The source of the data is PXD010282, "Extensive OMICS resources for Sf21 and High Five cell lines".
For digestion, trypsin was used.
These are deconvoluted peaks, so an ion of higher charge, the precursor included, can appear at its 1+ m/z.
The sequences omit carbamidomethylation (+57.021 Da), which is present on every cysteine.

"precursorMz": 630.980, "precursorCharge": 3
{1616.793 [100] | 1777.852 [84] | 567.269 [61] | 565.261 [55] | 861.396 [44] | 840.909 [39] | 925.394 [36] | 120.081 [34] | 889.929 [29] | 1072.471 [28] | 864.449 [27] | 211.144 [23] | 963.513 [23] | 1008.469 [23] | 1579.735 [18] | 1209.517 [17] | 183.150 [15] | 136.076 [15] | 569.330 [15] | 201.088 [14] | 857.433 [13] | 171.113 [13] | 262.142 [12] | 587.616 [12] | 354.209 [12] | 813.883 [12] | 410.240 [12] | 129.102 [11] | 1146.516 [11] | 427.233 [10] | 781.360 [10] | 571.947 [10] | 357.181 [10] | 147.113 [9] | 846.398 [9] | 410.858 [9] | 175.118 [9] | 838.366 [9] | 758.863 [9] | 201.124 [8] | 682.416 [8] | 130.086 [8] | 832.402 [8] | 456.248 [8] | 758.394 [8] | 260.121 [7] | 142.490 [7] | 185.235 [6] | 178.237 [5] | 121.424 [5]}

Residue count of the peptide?
17 residues long.

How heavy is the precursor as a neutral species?
Take the m/z, subtract 1.00728, multiply what remains by 3, and you get 1889.918 Da.

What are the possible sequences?
LPTGTVLHFSEGTEQM[Oxidation]K 0.99

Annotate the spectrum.
120.081	immonium F
129.102	y1-H2O
130.086	y1-NH3
147.113	y1
183.150	a2
211.144	b2
410.240	b8^2+
456.248	int(PTGTV)
569.330	b6
682.416	b7
781.360	y14-H2O^2+
838.366	y7
840.909	y15^2+
861.396	y8-CH4SO
925.394	y8
1008.469	y9-CH4SO
1072.471	y9
1209.517	y10
1579.735	y14
1616.793	y15-CH4SO
1777.852	y16

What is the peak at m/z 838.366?
m/z 838.366 is identified as y7, representing the last 7 residues (EGTEQMK), charge 1+.

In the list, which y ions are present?
y1, y7, y8, y9, y10, y14, y15 and y16.

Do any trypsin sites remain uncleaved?
No site was missed.

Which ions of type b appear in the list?
b2, b6, b7 and b8.